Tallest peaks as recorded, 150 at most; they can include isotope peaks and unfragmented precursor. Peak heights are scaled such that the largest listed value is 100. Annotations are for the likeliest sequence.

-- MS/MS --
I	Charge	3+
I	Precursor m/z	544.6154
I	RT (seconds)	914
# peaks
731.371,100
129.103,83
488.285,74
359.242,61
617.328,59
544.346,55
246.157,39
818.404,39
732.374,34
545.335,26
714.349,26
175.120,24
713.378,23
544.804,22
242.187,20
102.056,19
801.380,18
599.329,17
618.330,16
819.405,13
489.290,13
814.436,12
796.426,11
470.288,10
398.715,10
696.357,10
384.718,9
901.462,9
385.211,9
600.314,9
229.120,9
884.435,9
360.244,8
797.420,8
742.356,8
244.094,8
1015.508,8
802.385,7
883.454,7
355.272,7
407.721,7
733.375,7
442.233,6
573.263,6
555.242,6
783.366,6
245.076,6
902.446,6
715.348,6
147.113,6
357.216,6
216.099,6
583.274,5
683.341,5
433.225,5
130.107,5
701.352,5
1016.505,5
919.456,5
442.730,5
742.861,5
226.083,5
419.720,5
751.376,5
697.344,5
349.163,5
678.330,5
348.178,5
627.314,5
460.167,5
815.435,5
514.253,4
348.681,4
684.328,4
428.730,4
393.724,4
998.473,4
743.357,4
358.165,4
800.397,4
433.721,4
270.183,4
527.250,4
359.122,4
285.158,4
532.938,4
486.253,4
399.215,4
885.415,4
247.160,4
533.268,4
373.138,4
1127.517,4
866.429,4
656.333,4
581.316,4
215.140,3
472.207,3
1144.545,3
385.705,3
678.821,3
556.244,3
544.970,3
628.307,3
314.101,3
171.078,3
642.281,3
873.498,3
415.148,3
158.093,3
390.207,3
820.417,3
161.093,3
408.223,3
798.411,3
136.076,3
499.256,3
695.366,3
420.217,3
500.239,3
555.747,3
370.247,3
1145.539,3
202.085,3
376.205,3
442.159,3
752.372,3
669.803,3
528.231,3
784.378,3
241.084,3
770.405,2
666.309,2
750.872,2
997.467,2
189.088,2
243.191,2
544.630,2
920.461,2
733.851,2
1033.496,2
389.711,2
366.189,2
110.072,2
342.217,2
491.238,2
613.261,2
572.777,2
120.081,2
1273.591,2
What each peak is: 175.120 -> y1+, 246.157 -> y2+, 359.242 -> y3+, 488.285 -> y4+, 617.328 -> y5+, 731.371 -> y6+, 366.189 -> y6++, 818.404 -> y7+, 919.456 -> y8+, 1033.496 -> y9+, 242.187 -> b2+, 355.272 -> b3+, 713.378 -> b6+, 814.436 -> b7+, 407.721 -> b7++, 901.462 -> b8+, 1015.508 -> b9+, 1144.545 -> b10+, 572.777 -> b10++, 1273.591 -> b11+, 158.093 -> y1-NH3+, 342.217 -> y3-NH3+, 714.349 -> y6-NH3+, 800.397 -> y7-H2O+, 801.380 -> y7-NH3+, 573.263 -> y10-NH3++, 750.872 -> y13-H2O++, 696.357 -> b6-NH3+, 796.426 -> b7-H2O+, 398.715 -> b7-H2O++, 883.454 -> b8-H2O+, 884.435 -> b8-NH3+, 442.233 -> b8-H2O++, 998.473 -> b9-NH3+, 499.256 -> b9-H2O++, 1127.517 -> b10-NH3+, 161.093 -> TS-CO internal, 171.078 -> TS-H2O internal, 189.088 -> TS internal, 202.085 -> SN internal, 216.099 -> NT internal, 226.083 -> EN-H2O internal, 229.120 -> ID internal, 244.094 -> EN internal, 245.076 -> DE internal, 357.216 -> KID internal, 358.165 -> IDE internal, 359.122 -> DEN internal, 373.138 -> NEE internal, 460.167 -> DENT internal, 472.207 -> IDEN internal, 102.056 -> immonium E, 243.191 -> b2+ isotope, 247.160 -> y2+ isotope, 360.244 -> y3+ isotope, 399.215 -> b7-H2O++ isotope, 408.223 -> b7++ isotope, 489.290 -> y4+ isotope, 618.330 -> y5+ isotope, 715.348 -> y6-NH3+ isotope, 732.374 -> y6+ isotope, 733.375 -> y6+ 2nd isotope, 802.385 -> y7-NH3+ isotope, 815.435 -> b7+ isotope, 819.405 -> y7+ isotope, 920.461 -> y8+ isotope, 1016.505 -> b9+ isotope, 1145.539 -> b10+ isotope
Peptide: IKIDENTSNEEIAR
Estimated confidence: highly likely, 95%
Runners-up: KIIDENTSNEEIAR - less likely, 5%
Error: +5.0 ppm
Share of listed intensity explained: 62%
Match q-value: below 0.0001
From protein: Conserved hypothetical archaeal protein (MMP0059, Q6M158)
Position in protein: 21-34
Species: Methanococcus maripaludis
Measured neutral mass: 1630.824 Da

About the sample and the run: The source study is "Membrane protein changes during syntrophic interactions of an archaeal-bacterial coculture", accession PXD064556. The study's record names Nitratidesulfovibrio vulgaris str. Hildenborough and Methanococcus maripaludis S2. The sample: material: whole cells; medium: CCMA medium, anaerobic, 37 °C; time: stationary phase. Digested with trypsin. The spectra come from Orbitrap Exploris 480, and fragmentation was by HCD.